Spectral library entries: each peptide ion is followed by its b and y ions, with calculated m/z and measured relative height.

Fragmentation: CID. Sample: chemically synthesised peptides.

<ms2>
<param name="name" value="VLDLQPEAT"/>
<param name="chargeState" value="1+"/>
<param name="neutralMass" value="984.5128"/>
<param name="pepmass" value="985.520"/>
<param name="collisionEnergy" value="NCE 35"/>
<mz_values>328.187 417.198 441.271 545.257 569.329 658.341 666.382 773.368 795.425 866.462</mz_values>
<intensity_values>0.10 0.52 0.09 0.10 0.75 0.03 0.02 0.03 0.15 1.00</intensity_values>
<assignment>"b3" "y4" "b4" "y5" "b5" "y6" "b6" "y7" "b7" "b8"</assignment>
</ms2>

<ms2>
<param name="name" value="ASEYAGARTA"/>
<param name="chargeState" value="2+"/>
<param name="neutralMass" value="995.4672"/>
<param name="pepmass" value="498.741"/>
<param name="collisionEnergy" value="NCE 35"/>
<mz_values>159.076 191.103 273.653 288.119 347.204 403.693 418.241 419.706 451.182 454.217 463.222 475.262 522.219 546.299 579.241 650.278 709.363 806.379 838.405 907.427</mz_values>
<intensity_values>0.13 0.13 0.02 0.11 0.29 0.09 0.19 0.46 0.26 0.35 0.21 1.00 0.38 0.41 0.11 0.19 0.18 0.39 0.16 0.02</intensity_values>
<assignment>"b2" "y2" "y6++" "b3" "y3" "b8++" "y4" "y8++" "b4" "b9++" "y9++" "y5" "b5" "y6" "b6" "b7" "y7" "b8" "y8" "b9"</assignment>
</ms2>

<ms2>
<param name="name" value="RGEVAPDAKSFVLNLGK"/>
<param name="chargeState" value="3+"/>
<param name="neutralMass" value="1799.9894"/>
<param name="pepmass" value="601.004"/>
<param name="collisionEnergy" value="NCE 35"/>
<mz_values>204.134 317.218 343.172 395.745 431.261 442.241 462.749 503.308 506.265 513.278 538.827 544.345 579.799 629.333 643.414 644.867 680.385 685.875 725.358 729.919 742.896 790.482 794.441 796.395 799.438 827.949 877.514 924.490 1005.609</mz_values>
<intensity_values>0.02 0.02 0.02 0.01 0.05 0.04 0.01 0.06 0.09 0.19 1.00 0.12 0.02 0.02 0.21 0.18 0.02 0.04 0.71 0.02 0.03 0.20 0.03 0.28 0.03 0.02 0.49 0.05 0.02</intensity_values>
<assignment>"y2" "y3" "b3" "y7++" "y4" "b4" "b9++" "y9++" "b10++" "b5" "y10++" "y5" "b11++" "b12++" "y6" "y12++" "y13++" "b13++" "b7" "y14++" "b14++" "y7" "y15++" "b8" "b15++" "b16++" "y8" "b9" "y9"</assignment>
</ms2>

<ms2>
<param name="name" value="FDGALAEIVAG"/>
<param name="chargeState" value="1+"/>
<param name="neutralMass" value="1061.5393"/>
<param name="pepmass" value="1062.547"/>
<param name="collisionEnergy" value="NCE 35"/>
<mz_values>575.282 704.325 800.451 817.409 916.477 987.515</mz_values>
<intensity_values>0.02 0.08 0.02 0.31 0.65 1.00</intensity_values>
<assignment>"b6" "b7" "y9" "b8" "b9" "b10"</assignment>
</ms2>

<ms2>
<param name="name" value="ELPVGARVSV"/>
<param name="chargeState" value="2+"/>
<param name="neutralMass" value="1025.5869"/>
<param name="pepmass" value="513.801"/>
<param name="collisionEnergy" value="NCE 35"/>
<mz_values>205.118 243.134 304.187 392.737 439.255 449.279 455.261 460.288 496.277 531.325 588.346 687.415 784.468 822.483</mz_values>
<intensity_values>0.02 0.03 0.01 1.00 0.03 0.01 0.05 0.07 0.05 0.02 0.15 0.03 0.14 0.02</intensity_values>
<assignment>"y2" "b2" "y3" "y8++" "b4" "y9++" "b9++" "y4" "b5" "y5" "y6" "y7" "y8" "b8"</assignment>
</ms2>

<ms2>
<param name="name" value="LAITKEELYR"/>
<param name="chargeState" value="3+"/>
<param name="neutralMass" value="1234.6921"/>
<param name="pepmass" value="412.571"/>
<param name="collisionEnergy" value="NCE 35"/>
<mz_values>185.128 419.227 469.751 526.293 561.811</mz_values>
<intensity_values>0.09 0.01 0.08 1.00 0.25</intensity_values>
<assignment>"b2" "y6++" "y7++" "y8++" "y9++"</assignment>
</ms2>

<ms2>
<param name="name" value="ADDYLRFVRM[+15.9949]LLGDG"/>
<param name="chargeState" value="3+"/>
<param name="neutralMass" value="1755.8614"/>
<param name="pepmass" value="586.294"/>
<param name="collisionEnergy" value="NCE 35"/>
<mz_values>187.071 191.066 248.088 302.098 361.172 465.162 490.745 512.268 568.796 578.246 642.314 646.861 698.856 728.392 755.398 777.392 783.909 785.906 841.422 843.419</mz_values>
<intensity_values>0.02 0.02 0.04 0.02 0.03 0.01 0.04 0.02 0.04 0.01 0.01 0.08 0.21 0.09 1.00 0.12 0.32 0.36 0.32 0.06</intensity_values>
<assignment>"b2" "y2" "y3" "b3" "y4" "b4" "b8++" "y9++" "b9++" "b5" "b10++" "y11++" "b11++" "y12++" "b12++" "y7" "b13++" "y13++" "b14++" "y14++"</assignment>
</ms2>

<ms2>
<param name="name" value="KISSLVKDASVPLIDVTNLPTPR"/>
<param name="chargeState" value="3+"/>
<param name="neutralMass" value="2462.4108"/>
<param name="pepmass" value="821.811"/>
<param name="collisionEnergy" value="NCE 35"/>
<mz_values>272.172 329.218 373.219 399.727 416.250 436.266 470.272 471.785 506.775 515.301 529.334 563.317 564.835 583.356 613.361 628.403 668.385 669.903 697.399 717.919 726.445 756.498 761.435 783.959 796.954 798.447 833.493 854.467 871.525 884.017 897.515 918.515 941.038 942.562 968.049 997.580 1012.542 1024.591 1029.594 1046.107 1068.107 1096.630 1111.623 1125.626 1128.662 1145.157 1168.165 1225.715 1238.710 1335.763 1338.799 1451.883</mz_values>
<intensity_values>0.06 0.02 0.03 0.01 0.02 0.01 0.65 0.05 0.01 0.02 0.05 0.01 0.15 0.24 0.06 0.18 0.98 0.37 0.32 0.19 0.47 0.07 0.03 0.45 0.08 0.63 0.09 0.02 0.06 0.24 0.27 0.06 0.24 0.08 0.22 1.00 0.53 0.11 0.07 0.10 0.03 0.11 0.22 0.32 0.78 0.03 0.38 0.02 0.05 0.27 0.03 0.01</intensity_values>
<assignment>"y2" "b3" "y3" "y7++" "b4" "b8++" "y4" "b9++" "y9++" "b10++" "b5" "y10++" "b11++" "y5" "b12++" "b6" "y12++" "b13++" "y6" "y13++" "b14++" "b7" "y14++" "b15++" "y15++" "y7" "b16++" "y16++" "b8" "b17++" "y8" "y17++" "b18++" "b9" "y18++" "b19++" "y9" "y19++" "b10" "b20++" "y20++" "b21++" "y21++" "y10" "b11" "b22++" "y22++" "b12" "y11" "y12" "b13" "b14"</assignment>
</ms2>